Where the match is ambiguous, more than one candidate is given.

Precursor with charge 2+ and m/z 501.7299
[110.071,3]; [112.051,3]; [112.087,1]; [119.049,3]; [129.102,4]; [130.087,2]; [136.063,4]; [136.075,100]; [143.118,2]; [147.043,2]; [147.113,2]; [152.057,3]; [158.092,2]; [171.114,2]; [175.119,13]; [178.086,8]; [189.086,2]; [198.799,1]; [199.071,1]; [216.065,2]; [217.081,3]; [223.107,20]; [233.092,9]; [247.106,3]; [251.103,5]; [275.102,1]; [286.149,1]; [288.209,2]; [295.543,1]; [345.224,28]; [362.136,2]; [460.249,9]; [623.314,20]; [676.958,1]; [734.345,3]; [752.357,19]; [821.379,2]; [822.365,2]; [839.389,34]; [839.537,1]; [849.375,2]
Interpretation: YSEYDGLR
Confidence: confident
Modified residues: none
Precursor error: -0.2 ppm
Cleavages seen: 6 of 7
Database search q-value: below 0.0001
Neutral mass: 1001.445 Da
Order taken from the database: G6-L7
What each peak is: 136.075 -> imm(Y); 839.389 -> y7; 345.224 -> y3; 223.107 -> a2; 623.314 -> y5; 752.357 -> y6; 175.119 -> y1; 233.092 -> b2-H2O; 460.249 -> y4; 251.103 -> b2; 734.345 -> y6-H2O; 217.081 -> int(SE); 362.136 -> b3-H2O; 189.086 -> int(SE-CO); 143.118 -> int(GL-CO); 158.092 -> y1-NH3; 822.365 -> y7-NH3; 821.379 -> y7-H2O; 171.114 -> int(GL); 199.071 -> int(SE-H2O); 112.087 -> imm(R-NH3)

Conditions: The sample was taken from Cupriavidus metallidurans CH34. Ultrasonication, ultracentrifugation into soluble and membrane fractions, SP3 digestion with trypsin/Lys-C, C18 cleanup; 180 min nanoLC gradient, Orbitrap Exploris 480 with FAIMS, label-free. The sample: medium: Tris-buffered mineral salt medium with sodium gluconate. The enzyme used for digestion was trypsin. Which instrument and fragmentation? Orbitrap Exploris 480 and HCD.